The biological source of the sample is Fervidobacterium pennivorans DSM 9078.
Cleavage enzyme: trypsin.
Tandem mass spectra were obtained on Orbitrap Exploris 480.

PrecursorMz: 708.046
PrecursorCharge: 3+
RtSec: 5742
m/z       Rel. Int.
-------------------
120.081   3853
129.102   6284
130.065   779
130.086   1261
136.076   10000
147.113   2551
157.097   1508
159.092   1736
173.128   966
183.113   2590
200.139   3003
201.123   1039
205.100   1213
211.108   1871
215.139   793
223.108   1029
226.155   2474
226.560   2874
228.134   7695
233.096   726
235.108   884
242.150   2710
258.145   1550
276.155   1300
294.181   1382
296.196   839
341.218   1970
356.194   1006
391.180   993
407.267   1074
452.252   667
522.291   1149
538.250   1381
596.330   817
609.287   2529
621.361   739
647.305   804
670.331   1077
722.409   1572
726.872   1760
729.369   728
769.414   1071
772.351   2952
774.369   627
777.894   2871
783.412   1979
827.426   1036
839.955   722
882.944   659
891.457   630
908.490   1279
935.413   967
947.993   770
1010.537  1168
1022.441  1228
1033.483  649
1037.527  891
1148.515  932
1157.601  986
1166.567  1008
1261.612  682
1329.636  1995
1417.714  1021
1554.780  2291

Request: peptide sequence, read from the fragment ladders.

Precursor: m/z 708.046; charge: 3+; neutral mass: 2121.116 Da.

y ladder, read from the C-terminal end, beginning with water plus a proton (19.018):
y1 147.113: +128.095 = K
y2 294.181: +147.068 = F
y3 407.267: +113.086 = L/I
y4 522.291: +115.024 = D
y5 621.361: +99.070 = V
y6 722.409: +101.048 = T
y7 908.490: +186.081 = W
y8 1037.527: +129.037 = E
y9 1166.567: +129.040 = E
y10 1329.636: +163.069 = Y
y12 1554.780: +225.144 = tentatively K + P, order unknown
From the last y ion to the whole peptide (MH+): 567.34 = an open gap

Series: b; read from: N-terminus; start: a proton (1.007):
b2 228.134: +227.127 = tentatively A + R, or L/I + N, or Q + V, order unknown
b3 341.218: +113.084 = L/I

The complement of y 1554.780 lies 227.13 from b 341.218: tentatively A + R, or L/I + N, or Q + V, order unknown

Combined: [gap 227.127]L[gap 227.13][gap 225.144]YEEWTVDLFK. These steps give only the mass of each gap. Each L may be isoleucine.

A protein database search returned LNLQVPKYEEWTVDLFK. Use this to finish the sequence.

- LN: calculated 227.127, observed 227.127
- QV: calculated 227.127, observed 227.13
- PK: calculated 225.148, observed 225.144
Its calculated mass is 2121.115 Da, and the precursor gives 2121.116.

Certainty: 0.99
Matched peaks: 120.081 [imm. F], 129.102 [y1-H2O], 130.086 [y1-NH3], 136.076 [imm. Y], 147.113 [y1], 159.092 [imm. W], 173.128 [internal TV-CO], 183.113 [internal TV-H2O], 200.139 [a2], 201.123 [internal TV], 211.108 [b2-NH3], 226.155 [internal PK], 228.134 [b2], 242.150 [internal LQ], 294.181 [y2], 341.218 [b3], 356.194 [internal NLQ], 407.267 [y3], 452.252 [b4-NH3], 522.291 [y4], 621.361 [y5], 647.305 [internal PKYEE], 722.409 [y6], 729.369 [y11++], 777.894 [y12++], 827.426 [y13++], 882.944 [y14-NH3++], 891.457 [y14++], 908.490 [y7], 947.993 [y15++], 1037.527 [y8], 1166.567 [y9], 1329.636 [y10], 1554.780 [y12]